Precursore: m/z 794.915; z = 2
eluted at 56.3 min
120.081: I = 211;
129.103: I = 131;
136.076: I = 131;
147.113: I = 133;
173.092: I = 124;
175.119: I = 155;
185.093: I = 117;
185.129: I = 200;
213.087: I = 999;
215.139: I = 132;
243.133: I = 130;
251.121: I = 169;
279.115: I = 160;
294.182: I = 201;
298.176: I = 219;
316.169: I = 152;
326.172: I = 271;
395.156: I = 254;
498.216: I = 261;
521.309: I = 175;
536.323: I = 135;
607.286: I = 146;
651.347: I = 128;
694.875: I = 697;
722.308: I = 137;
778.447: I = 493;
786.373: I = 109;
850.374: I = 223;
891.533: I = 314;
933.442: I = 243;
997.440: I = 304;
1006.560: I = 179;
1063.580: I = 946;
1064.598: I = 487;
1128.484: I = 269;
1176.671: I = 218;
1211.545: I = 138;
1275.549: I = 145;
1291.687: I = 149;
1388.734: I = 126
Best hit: Q(+0.98)APDIGDLGTVNLFK (prob. 0.98)
Mods: deamidation on Q1; Calculated monoisotopic mass: 1587.8144 Da; Share of listed intensity explained: 58%; Bond coverage: 10 of 14; Source protein: Mediator of RNA polymerase II transcription subunit 17 (MED17, Q9NVC6); Precursor neutral mass: 1587.815 Da
Annotation: {"y1": 147.113, "y2": 294.182, "y4": 521.309, "y7": 778.447, "y8": 891.533, "y9": 1006.560, "y10": 1063.580, "y11": 1176.671, "y12": 1291.687, "y13": 1388.734, "y13²⁺": 694.875, "y1-H2O": 129.103, "b4-H2O": 395.156, "a2": 173.092, "internal PD-CO": 185.093, "internal PD": 213.087, "internal PDI": 326.172, "imm(F)": 120.081}

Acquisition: This one is from Homo sapiens. Proteins were subjected to digestion with trypsin. The fragmentation method was HCD.